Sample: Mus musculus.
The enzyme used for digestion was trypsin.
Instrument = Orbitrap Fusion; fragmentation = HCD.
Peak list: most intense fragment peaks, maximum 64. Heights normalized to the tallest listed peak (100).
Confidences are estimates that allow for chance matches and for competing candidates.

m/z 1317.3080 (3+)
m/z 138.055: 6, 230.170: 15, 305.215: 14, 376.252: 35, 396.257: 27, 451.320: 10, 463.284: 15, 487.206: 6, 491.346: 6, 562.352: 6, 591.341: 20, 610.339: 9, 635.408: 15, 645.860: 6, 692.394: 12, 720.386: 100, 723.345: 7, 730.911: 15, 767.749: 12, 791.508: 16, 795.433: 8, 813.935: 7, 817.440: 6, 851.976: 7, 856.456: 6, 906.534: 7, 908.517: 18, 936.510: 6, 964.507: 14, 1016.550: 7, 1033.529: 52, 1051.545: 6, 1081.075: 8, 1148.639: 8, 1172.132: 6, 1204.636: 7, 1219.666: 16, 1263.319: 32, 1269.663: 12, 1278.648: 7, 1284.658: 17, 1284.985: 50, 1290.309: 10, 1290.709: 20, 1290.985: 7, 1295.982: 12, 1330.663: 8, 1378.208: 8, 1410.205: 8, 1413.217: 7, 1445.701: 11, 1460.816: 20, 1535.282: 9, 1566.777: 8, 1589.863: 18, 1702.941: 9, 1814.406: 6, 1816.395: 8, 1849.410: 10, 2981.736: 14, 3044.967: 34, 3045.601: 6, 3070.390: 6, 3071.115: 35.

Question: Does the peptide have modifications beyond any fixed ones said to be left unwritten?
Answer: Modified: yes (a TMTpro tag on the N-terminus, phosphorylation on S7, oxidation on M13 and a TMTpro tag on K30).

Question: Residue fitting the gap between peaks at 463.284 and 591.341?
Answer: Delta = 128.057; match: glutamine (Q) (residue mass 128.059).

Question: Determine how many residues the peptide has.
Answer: 30 amino acid residues.

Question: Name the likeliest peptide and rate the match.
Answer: (+304.21)-ASQEPFS(+79.97)PAEDVM(+15.99)ETDLLEGLAANQDRPSK(+304.21) (99%)

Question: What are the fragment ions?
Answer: 305.22 [cleaved tag], 376.25 [b1], 396.26 [y4(2+)], 451.32 [y1], 463.28 [b2], 591.34 [b3], 610.34 [y8(2+)], 635.41 [y3], 645.86 [y9(2+)], 692.39 [a4], 720.39 [b4], 730.91 [y11(2+)], 791.51 [y4], 795.43 [y12(2+)], 817.44 [b5], 851.98 [y13(2+)], 906.53 [y5], 908.52 [y14(2+)], 936.51 [a6], 964.51 [b6], 1016.55 [y16(2+)], 1033.53 [b7-H3PO4], 1081.08 [y17(2+)], 1148.64 [y7], 1219.67 [y8], 1284.66 [p-H3PO4(3+)], 1284.99 [p-H3PO4(3+)+i], 1290.71 [y9], 1295.98 [p-CH4SO(3+)], 1330.66 [b10-H3PO4], 1378.21 [y23-CH4SO(2+)], 1410.21 [y23(2+)], 1445.70 [b11-H3PO4], 1460.82 [y11], 1566.78 [y26-H3PO4(2+)], 1589.86 [y12], 1702.94 [y13]

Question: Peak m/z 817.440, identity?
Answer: m/z 817.440 = b5; the first 5 residues (ASQEP), charge 1+.

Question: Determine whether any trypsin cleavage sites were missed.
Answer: The peptide contains none.